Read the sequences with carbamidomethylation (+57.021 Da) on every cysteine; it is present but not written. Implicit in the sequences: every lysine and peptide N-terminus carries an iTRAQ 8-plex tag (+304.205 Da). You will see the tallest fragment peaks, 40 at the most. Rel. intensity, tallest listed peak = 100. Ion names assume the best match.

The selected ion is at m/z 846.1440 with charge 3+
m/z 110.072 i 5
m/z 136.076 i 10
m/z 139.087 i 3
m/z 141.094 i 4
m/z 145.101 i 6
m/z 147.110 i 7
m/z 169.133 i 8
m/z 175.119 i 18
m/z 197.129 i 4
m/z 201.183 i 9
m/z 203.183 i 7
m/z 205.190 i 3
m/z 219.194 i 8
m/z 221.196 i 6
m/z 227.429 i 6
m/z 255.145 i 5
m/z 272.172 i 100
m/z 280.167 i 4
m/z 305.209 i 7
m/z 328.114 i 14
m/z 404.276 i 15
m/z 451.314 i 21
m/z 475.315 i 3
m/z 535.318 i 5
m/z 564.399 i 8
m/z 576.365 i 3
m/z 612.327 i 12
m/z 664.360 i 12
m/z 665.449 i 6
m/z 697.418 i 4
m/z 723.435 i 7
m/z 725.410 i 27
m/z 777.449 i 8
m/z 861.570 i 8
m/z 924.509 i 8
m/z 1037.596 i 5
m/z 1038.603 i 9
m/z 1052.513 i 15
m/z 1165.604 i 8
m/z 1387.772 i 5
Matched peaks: y1 +K = 451.314; y2 +I = 564.399; y3 +T = 665.449; y5 +PV = 861.570; b3 +SYG = 612.327; b4 +I = 725.410; b7 +PDD = 1052.513; b8 +L = 1165.604; a4 = 697.418; internal PDD = 328.114; Y immonium = 136.076; tag ion = 305.209
Suggested sequence: SYGIPDDLLYSFPVTIK
ID confidence: 99%
Chemical formula: C106[13C]14H186N24[15N]2O33 | Calculated monoisotopic mass: 2535.4086 Da | Error: +0.6 ppm | Backbone bonds with an ion: 8 of 16 | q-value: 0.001 | Taxon: Capra hircus | Measured neutral mass: 2535.410 Da

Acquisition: The sample was obtained from Capra hircus. Cleaved with trypsin. MS instrument: Q Exactive HF.